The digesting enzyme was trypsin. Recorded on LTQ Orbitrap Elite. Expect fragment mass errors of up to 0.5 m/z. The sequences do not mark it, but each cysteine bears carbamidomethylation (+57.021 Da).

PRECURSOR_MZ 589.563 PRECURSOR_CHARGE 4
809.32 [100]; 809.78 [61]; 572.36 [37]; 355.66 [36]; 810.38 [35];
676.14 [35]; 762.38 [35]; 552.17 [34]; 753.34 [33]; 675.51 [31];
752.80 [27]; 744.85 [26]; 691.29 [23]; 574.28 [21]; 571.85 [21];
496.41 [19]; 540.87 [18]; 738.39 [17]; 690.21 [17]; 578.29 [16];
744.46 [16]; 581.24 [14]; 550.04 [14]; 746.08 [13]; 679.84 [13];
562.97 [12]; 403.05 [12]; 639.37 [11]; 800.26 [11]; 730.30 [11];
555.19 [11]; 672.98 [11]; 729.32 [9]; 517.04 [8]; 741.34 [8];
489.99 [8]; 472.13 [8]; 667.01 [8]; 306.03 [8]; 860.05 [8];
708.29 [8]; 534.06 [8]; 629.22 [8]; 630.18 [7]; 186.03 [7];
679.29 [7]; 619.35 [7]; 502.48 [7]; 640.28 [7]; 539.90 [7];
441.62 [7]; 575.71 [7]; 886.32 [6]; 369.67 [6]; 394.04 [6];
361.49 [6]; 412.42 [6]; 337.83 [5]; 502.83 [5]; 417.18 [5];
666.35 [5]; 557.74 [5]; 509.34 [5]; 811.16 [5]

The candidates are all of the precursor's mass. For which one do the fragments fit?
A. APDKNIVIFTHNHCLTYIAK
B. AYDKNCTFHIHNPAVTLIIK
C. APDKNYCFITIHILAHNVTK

Choice A (APDKNIVIFTHNHCLTYIAK).

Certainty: confident
Annotated peaks: 708.29 is y6+ | 679.29 is y11++ | 753.34 is y12++ | 809.32 is y13++ | 762.38 is y19+++ | 639.37 is b6+ | 738.39 is b7+ | 369.67 is b7++ | 676.14 is b12++ | 578.29 is y5-NH3+ | 667.01 is b12-H2O++ | 550.04 is b14+++ or b10++